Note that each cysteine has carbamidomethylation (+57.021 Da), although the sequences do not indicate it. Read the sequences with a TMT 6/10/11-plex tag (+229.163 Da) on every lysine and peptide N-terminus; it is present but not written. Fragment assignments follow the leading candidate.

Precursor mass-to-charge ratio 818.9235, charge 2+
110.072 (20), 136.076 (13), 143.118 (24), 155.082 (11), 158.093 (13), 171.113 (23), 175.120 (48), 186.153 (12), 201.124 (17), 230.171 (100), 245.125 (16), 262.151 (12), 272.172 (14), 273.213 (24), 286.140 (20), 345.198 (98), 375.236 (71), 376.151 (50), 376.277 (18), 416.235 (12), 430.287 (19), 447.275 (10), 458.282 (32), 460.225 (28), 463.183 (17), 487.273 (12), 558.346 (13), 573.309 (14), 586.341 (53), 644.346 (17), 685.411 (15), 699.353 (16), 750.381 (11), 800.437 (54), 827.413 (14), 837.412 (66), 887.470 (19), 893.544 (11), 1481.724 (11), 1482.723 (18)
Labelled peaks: 175.120 [y1 +R], 262.151 [y2 +S], 375.236 [y3 +I], 750.381 [y6 +PYD], 837.412 [y7 +S], 345.198 [b1 +N[Deamidated]], 458.282 [b2 +I], 586.341 [b3 +Q], 685.411 [b4 +V], 800.437 [b5 +D], 887.470 [b6 +S], 158.093 [y1-17], 245.125 [y2-17], 430.287 [a2], 558.346 [a3], 201.124 [internal-IS], 376.151 [internal-PYD], 463.183 [internal-DSPY], 136.076 [Y immonium], 230.171 [tag ion]
Best match: N[Deamidated]IQVDSPYDISR (very strong)
Mods: deamidation on N1 | Precursor mass error: +1.1 ppm | Matched intensity: 69% | Bond coverage: 9 of 11 | Protein match: Dolichyl-diphosphooligosaccharide--protein glycosyltransferase subunit 1 (Rpn1, Q91YQ5) | Position in protein: 381-392 | Taxon: Mus musculus | Order not fixed by the main ion series: P7-D9

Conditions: The sample analysed here came from Mus musculus. Recorded for this sample: strain: C57BL/6J; material: pancreatic islets.